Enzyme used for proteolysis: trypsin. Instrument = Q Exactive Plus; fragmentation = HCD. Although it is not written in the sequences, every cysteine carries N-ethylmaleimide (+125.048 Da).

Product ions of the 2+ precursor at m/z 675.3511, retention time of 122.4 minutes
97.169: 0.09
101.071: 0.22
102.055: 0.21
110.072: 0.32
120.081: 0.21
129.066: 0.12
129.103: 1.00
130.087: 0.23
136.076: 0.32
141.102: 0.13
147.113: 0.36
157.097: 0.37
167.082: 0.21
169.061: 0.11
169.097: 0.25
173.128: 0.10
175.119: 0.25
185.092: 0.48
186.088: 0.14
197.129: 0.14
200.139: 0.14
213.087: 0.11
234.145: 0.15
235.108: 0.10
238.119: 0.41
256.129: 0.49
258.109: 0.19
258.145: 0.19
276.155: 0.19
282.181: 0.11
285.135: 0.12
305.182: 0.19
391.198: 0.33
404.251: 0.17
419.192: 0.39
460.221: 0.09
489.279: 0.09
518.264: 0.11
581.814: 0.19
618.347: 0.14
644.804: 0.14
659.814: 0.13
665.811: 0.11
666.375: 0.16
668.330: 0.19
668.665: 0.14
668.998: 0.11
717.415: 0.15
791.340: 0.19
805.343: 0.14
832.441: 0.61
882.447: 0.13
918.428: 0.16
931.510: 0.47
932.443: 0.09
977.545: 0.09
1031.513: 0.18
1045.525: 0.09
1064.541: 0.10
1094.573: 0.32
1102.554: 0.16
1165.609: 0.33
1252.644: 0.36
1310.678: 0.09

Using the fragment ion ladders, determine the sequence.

Neutral precursor mass: 1348.688 Da, from m/z 675.3511 at charge 2+.

The y ions, taken from the C-terminus, build up from water plus a proton (19.018):
y1 147.113: +128.095 = K
y2 234.145: +87.032 = S
y3 305.182: +71.037 = A
y4 404.251: +99.069 = V
y6 618.347: +214.096 = tentatively D + V, order unknown
y7 717.415: +99.068 = V
y8 832.441: +115.026 = D
y9 931.510: +99.069 = V
y10 1094.573: +163.063 = Y
y11 1165.609: +71.036 = A
y12 1252.644: +87.035 = S
Between the last y ion and the whole peptide (MH+): 97.05 = P

We read the b series from the N-terminus, starting from a proton (1.007):
b2 185.092: +184.085 = tentatively P + S, order unknown
b3 256.129: +71.037 = A
b4 419.192: +163.063 = Y
b5 518.264: +99.072 = V
b ion 1045.525: +527.261 = residues left unassigned
Whole peptide (MH+, less water) minus the last b ion: 286.16 = residues left unassigned

The steps fix PSAYVDV(214.096 Da)VASK, where a mass stands for residues that they leave open.

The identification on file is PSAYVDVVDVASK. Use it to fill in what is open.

The gap of 214.096 is VD, calculated 214.095.
Whole peptide: calculated 1348.687 Da, measured 1348.688.

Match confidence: 0.99
Explained peaks:
mz,ion
129.103,y1-H2O
832.441,y8
256.129,b3
185.092,b2
931.510,y9
238.119,b3-H2O
419.192,b4
157.097,a2
147.113,y1
1252.644,y12
391.198,a4
1165.609,y11
136.076,Imm-Y
1094.573,y10
130.087,y1-NH3
167.082,b2-H2O
305.182,y3
258.145,internal VAS
404.251,y4
717.415,y7
234.145,y2
618.347,y6
518.264,b5
235.108,internal AY
1045.525,b10